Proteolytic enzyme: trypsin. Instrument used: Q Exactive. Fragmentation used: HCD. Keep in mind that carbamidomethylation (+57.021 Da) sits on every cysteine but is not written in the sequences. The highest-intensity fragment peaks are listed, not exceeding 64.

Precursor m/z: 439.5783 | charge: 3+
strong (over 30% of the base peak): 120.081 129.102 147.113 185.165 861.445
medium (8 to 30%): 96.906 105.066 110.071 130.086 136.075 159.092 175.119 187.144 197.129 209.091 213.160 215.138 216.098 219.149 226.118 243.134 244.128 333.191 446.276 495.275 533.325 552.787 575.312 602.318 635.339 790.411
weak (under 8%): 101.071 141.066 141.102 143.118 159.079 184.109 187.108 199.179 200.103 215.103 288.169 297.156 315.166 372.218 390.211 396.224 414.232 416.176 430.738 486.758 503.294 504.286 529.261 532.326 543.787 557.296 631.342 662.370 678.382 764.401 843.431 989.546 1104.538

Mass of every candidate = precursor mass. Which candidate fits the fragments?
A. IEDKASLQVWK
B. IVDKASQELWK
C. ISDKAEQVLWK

B = IVDKASQELWK. How many b and y ions does each candidate match? 5 for A, 11 for B and 4 for C.

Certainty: 99%
Assigned peaks:
101.071: imm(Q)
129.102: y1-H2O
130.086: y1-NH3
147.113: y1
159.092: imm(W)
185.165: a2
187.108: VD-CO internal
213.160: b2
215.103: VD internal
215.138: EL-CO internal
216.098: SQ internal
243.134: EL internal
244.128: DK internal
315.166: DKA internal
333.191: y2
414.232: VDKA internal
416.176: ASQE internal
446.276: y3
486.758: y8-NH3²⁺
495.275: y8²⁺
543.787: y9-H2O²⁺
552.787: y9²⁺
575.312: y4
602.318: y10²⁺
790.411: y6
843.431: y7-H2O
861.445: y7
989.546: y8